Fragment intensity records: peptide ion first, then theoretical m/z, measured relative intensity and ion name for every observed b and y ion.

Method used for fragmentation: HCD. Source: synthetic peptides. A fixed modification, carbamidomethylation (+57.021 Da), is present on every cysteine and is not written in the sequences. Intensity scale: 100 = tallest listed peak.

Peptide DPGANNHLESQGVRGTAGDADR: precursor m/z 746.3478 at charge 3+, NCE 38
175.119	100	y1+
213.087	32	b2+
270.108	54	b3+
341.146	11	b4+
361.183	77	y3+
604.269	9	y6+
645.313	37	y13++
709.835	51	y14++
762.338	21	y8+
766.377	72	y15++
834.906	54	y16++
881.417	14	b18++
891.927	17	y17++
948.949	25	y18++
984.468	22	y19++
1012.978	21	y20++

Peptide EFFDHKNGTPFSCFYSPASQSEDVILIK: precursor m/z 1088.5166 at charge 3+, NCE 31
147.113	21	y1+
260.197	21	y2+
277.118	17	b2+
373.281	27	y3+
486.365	18	y4+
522.800	4	y9++
585.433	16	y5+
650.361	54	y12++
660.804	6	b11++
676.273	14	b5+
693.877	16	y13++
700.460	7	y6+
704.320	8	b12++
784.335	17	b13++
804.367	14	b6+
829.503	7	y7+
857.870	12	b14++
916.535	24	y8+
918.410	4	b7+
939.401	8	b15++
975.432	6	b8+
982.917	11	b16++
1031.444	5	b17++
1044.594	9	y9+
1066.962	5	b18++
1076.480	26	b9+
1094.535	4	y19++
1110.478	4	b19++
1131.626	27	y10+
1202.663	16	y11+
1299.715	100	y12+
1320.601	9	b11+
1340.058	9	b23++
1386.747	43	y13+
1389.593	10	b24++
1407.633	5	b12+
1549.811	18	y14+
1696.879	7	y15+
1964.827	5	b16+

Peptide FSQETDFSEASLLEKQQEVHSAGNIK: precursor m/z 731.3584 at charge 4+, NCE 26
147.113	50	y1+
235.108	72	b2+
363.166	19	b3+
363.698	29	y7++
413.233	17	y8++
492.209	19	b4+
502.298	17	y5+
589.330	42	y6+
594.323	17	y16+++
605.812	14	y11++
618.002	34	y17+++
669.860	29	y12++
690.027	63	y19+++
726.389	100	y7+
734.381	51	y13++
739.050	62	y20+++
777.392	61	y21+++
790.923	56	y14++
811.075	90	y22+++
847.465	53	y15++
854.089	50	y23+++
926.107	29	b25+++
991.021	34	y18++
1034.537	44	y19++
1108.071	26	y20++
1165.585	24	y21++

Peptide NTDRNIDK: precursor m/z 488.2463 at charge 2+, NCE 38
147.113	100	y1+
216.098	13	b2+
245.137	4	y4++
262.140	55	y2+
323.188	6	y5++
375.224	4	y3+
431.225	15	y7++
487.226	27	b4+
489.267	5	y4+
601.269	68	b5+
645.368	15	y5+
714.353	18	b6+
760.395	29	y6+
829.380	63	b7+
861.442	19	y7+

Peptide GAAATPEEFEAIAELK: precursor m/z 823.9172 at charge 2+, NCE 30
129.066	3	b2+
147.113	15	y1+
200.103	11	b3+
260.197	11	y2+
271.140	10	b4+
372.188	38	b5+
460.277	13	y4+
573.361	8	y5+
638.327	42	y11++
644.398	8	y6+
688.851	7	y12++
773.440	10	y7+
920.509	10	y8+
1049.551	16	y9+
1178.594	8	y10+
1275.647	100	y11+

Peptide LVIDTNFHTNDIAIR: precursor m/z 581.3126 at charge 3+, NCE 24
175.119	1	y1+
213.160	26	b2+
288.203	1	y2+
326.244	1	b3+
359.240	1	y3+
401.725	1	y7++
441.271	1	b4+
470.254	1	y8++
470.748	1	b8++
472.324	2	y4+
521.272	1	b9++
542.318	1	b5+
543.788	1	y9++
587.351	1	y5+
600.810	2	y10++
635.807	1	b11++
651.333	10	y11++
692.349	1	b12++
701.394	1	y6+
708.847	23	y12++
765.389	100	y13++
802.442	2	y7+
814.923	7	y14++
939.501	2	y8+
940.489	1	b8+
1086.569	1	y9+
1200.612	1	y10+
1301.660	1	y11+
1454.727	1	b13+

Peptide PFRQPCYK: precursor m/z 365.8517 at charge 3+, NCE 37
147.113	100	y1+
201.118	14	b3++
245.128	27	b2+
265.148	49	b4++
284.133	2	y4++
310.176	53	y2+
313.674	9	b5++
401.230	47	b3+
426.213	6	y6++
470.207	36	y3+
499.747	22	y7++
529.288	67	b4+
567.260	26	y4+
786.372	2	b6+
851.419	3	y6+

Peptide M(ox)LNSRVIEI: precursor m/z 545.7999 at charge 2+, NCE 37
132.102	29	y1+
261.127	11	b2+
309.655	24	b5++
359.189	7	b6++
375.170	3	b3+
618.303	26	b5+
629.398	7	y5+
716.430	26	y6+
717.371	42	b6+
830.455	100	b7+
830.473	100	y7+
943.557	21	y8+
959.498	11	b8+

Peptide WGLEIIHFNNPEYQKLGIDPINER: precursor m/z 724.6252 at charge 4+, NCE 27
175.119	8	y1+
244.108	47	b2+
314.674	12	y5++
357.192	11	b3+
372.188	5	y6++
418.204	8	y3+
486.235	7	b4+
513.783	3	y9++
531.289	4	y4+
557.962	53	y14+++
577.830	12	y10++
595.976	4	y15+++
599.319	7	b5+
612.812	10	b10++
628.341	100	y5+
641.859	8	y11++
718.377	4	b18+++
723.391	34	y12++
728.699	27	y18+++
743.368	27	y6+
766.394	24	y19+++
787.912	10	y13++
804.089	17	y20+++
836.439	64	y14++
847.103	42	y21+++
849.462	3	b7+
856.452	10	y7+
884.798	38	y22+++
893.460	12	y15++
903.805	82	y23+++
913.474	51	y8+
950.482	11	y16++
1024.016	15	y17++
1026.558	29	y9+
1092.545	10	y18++
1110.573	5	b9+
1154.653	5	y10+
1224.616	6	b10+

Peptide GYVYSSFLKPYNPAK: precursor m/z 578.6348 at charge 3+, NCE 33
147.113	21	y1+
218.150	6	y2+
221.092	72	b2+
315.203	46	y3+
320.160	11	b3+
345.184	1	y6++
409.232	3	y7++
429.246	11	y4+
465.774	1	y8++
539.308	8	y9++
582.824	18	y10++
592.309	6	y5+
626.340	43	y11++
689.362	100	y6+
707.872	67	y12++
757.406	30	y13++
817.457	38	y7+
930.541	22	y8+
1077.609	8	y9+
1164.641	8	y10+
1251.673	15	y11+

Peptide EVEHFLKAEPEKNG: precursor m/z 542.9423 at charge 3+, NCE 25
190.082	23	y2+
229.118	18	b2+
272.640	26	y5++
318.177	8	y3+
358.161	3	b3+
372.680	4	y7++
378.190	9	b6++
436.727	9	y8++
447.220	3	y4+
477.756	10	b8++
493.269	9	y9++
495.220	5	b4+
544.273	100	y5+
566.803	24	y10++
635.333	31	y11++
642.288	8	b5+
655.325	15	b11++
673.315	8	y6+
699.854	50	y12++
719.372	39	b12++
744.352	15	y7+
749.388	5	y13++
755.372	15	b6+
883.467	7	b7+
1083.547	7	b9+

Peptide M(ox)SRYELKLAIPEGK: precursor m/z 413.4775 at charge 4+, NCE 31
147.113	12	y1+
204.134	53	y2+
215.618	61	y4++
235.075	1	b2+
272.160	1	y5++
333.177	21	y3+
342.145	2	b5++
370.199	1	b9+++
391.176	1	b3+
430.230	100	y4+
462.734	3	b7++
501.956	2	y13+++
519.276	9	b8++
543.314	4	y5+
554.239	1	b4+
554.795	31	b9++
611.337	3	b10++
614.351	3	y6+
683.282	7	b5+
727.435	2	y7+
796.366	13	b6+
924.461	4	b7+
1108.582	1	b9+

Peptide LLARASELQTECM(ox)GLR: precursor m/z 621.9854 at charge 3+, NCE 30
175.119	20	y1+
227.175	14	b2+
326.649	5	y5++
345.224	13	y3+
371.216	8	b7++
427.758	3	b8++
491.788	3	b9++
492.260	11	y4+
652.291	40	y5+
741.425	100	b7+
781.333	30	y6+
819.390	29	y14++
854.509	54	b8+
875.932	4	y15++
882.381	66	y7+
982.568	29	b9+
1010.439	17	y8+
1083.616	4	b10+
1212.658	3	b11+